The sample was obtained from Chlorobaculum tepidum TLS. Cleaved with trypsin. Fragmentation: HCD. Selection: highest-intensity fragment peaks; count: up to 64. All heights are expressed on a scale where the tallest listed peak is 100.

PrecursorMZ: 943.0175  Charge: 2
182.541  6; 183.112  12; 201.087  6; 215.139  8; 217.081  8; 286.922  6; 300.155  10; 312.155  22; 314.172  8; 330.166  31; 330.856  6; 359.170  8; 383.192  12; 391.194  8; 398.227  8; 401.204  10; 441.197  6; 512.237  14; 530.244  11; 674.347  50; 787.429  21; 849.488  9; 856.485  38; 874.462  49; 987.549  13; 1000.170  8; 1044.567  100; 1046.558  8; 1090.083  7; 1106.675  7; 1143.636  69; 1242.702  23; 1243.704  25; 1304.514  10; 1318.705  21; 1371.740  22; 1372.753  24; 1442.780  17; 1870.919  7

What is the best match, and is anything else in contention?
LSELAEVVGLSIPSVSER (99%)

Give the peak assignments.
mz,ion
183.11,b2-H2O
201.09,AE internal
217.08,SE internal
300.16,AEV internal
312.16,b3-H2O
314.17,ELA internal
330.17,b3
391.19,y3
401.20,SELA internal
674.35,y6
787.43,y7
874.46,y8
987.55,y9
1044.57,y10
1143.64,y11
1242.70,y12
1243.70,y12 M+1
1371.74,y13
1372.75,y13 M+1
1442.78,y14

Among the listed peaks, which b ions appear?
b3.

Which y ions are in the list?
y3, y6, y7, y8, y9, y10, y11, y12, y13 and y14.